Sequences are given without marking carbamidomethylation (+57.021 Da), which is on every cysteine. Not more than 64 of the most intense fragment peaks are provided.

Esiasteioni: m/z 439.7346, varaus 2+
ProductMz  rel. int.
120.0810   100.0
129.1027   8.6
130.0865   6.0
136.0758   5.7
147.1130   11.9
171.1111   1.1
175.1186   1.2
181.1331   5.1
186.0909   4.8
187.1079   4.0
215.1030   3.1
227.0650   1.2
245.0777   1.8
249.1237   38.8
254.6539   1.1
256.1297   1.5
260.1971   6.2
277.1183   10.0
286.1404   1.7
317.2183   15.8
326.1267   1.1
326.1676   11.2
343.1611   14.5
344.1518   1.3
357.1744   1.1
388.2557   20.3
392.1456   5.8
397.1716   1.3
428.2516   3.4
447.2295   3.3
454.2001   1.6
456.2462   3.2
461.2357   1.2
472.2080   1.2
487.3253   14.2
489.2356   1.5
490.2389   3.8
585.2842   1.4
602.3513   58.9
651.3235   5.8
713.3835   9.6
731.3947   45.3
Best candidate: FEDVAGLK
Reliability: firm
Modifications: none
Molecular formula: C40H63N9O13
Precursor mass error: +0.1 ppm
Matched intensity: 86%
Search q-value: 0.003
Protein's organism: Trichoplusia ni
Precursor neutral mass: 877.455 Da
Matched peaks: 120.0810 = Imm-F | 129.1027 = y1-H2O | 130.0865 = y1-NH3 | 147.1130 = y1 | 171.1111 = int VA | 187.1079 = int DV-CO | 215.1030 = int DV | 227.0650 = int ED-H2O | 245.0777 = int ED | 249.1237 = a2 | 260.1971 = y2 | 277.1183 = b2 | 286.1404 = int DVA | 317.2183 = y3 | 343.1611 = int DVAG | 388.2557 = y4 | 392.1456 = b3 | 487.3253 = y5 | 602.3513 = y6 | 713.3835 = y7-H2O | 731.3947 = y7

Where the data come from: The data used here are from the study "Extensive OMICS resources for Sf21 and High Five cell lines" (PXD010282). The study covers Spodoptera frugiperda and Trichoplusia ni. The sample: strain: High Five; material: cells; extract: tryptic peptides, high pH reversed-phase prefractionated; method: MaxQuant Andromeda peak list, HCD FTMS. Protease used: trypsin. Where isotope peaks gave a fragment's charge, it was converted to its singly charged m/z.